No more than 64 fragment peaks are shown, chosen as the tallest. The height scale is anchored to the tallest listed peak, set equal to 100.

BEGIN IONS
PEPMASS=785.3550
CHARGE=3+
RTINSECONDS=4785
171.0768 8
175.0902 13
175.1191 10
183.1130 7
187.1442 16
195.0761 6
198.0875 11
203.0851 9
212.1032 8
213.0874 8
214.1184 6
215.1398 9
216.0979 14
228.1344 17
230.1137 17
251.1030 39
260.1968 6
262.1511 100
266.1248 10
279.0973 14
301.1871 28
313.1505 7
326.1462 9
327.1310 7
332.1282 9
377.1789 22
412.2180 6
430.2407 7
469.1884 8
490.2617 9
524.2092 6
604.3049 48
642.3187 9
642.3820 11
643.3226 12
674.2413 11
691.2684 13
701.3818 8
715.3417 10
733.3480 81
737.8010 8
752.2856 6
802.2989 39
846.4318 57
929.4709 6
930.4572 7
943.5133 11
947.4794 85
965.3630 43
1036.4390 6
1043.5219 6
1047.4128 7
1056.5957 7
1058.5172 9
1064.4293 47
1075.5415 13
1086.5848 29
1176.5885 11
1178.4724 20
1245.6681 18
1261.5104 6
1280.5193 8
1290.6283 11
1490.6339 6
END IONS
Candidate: DYEEHQYVNTQTLENLDSR
Confidence: very strong, 99%
Other candidates: n/a
Modified residues: none; Molecular formula: C99H148N28O39; Theoretical neutral mass: 2353.0458 Da; Explained intensity: 73%; Bonds covered: 15 of 18; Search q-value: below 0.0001; Taxon: Dicentrarchus labrax; Precursor neutral mass: 2353.043 Da
Peak labels: 175.1191 [y1]; 187.1442 [int. TL-CO]; 198.0875 [int. NT-H2O]; 212.1032 [int. TQ-H2O]; 214.1184 [int. VN]; 215.1398 [int. TL]; 216.0979 [int. NT]; 230.1137 [int. TQ]; 251.1030 [a2]; 262.1511 [y2]; 266.1248 [int. HQ]; 279.0973 [b2]; 377.1789 [y3]; 490.2617 [y4]; 524.2092 [b8-NH3^2]; 604.3049 [y5]; 674.2413 [b5]; 715.3417 [y6-H2O]; 733.3480 [y6]; 802.2989 [b6]; 846.4318 [y7]; 929.4709 [y8-H2O]; 930.4572 [y8-NH3]; 947.4794 [y8]; 965.3630 [b7]; 1036.4390 [a8]; 1047.4128 [b8-NH3]; 1058.5172 [y9-NH3]; 1064.4293 [b8]; 1075.5415 [y9]; 1176.5885 [y10]; 1178.4724 [b9]; 1261.5104 [b10-H2O]; 1290.6283 [y11]
Probable second peptide in the scan: LNATNIELATVEPGK, 2+, precursor 785.43. Ions: 228.1344 [b2]; 301.1871 [y3]; 701.3818 [y7]; 943.5133 [y9]; 1056.5957 [y10]

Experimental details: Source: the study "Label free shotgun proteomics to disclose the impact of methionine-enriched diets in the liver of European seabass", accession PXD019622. Sample organism: Dicentrarchus labrax. Experimental condition: material: liver; time: 85 days of feeding. Proteolytic enzyme: trypsin. Note that the instrument was Q Exactive.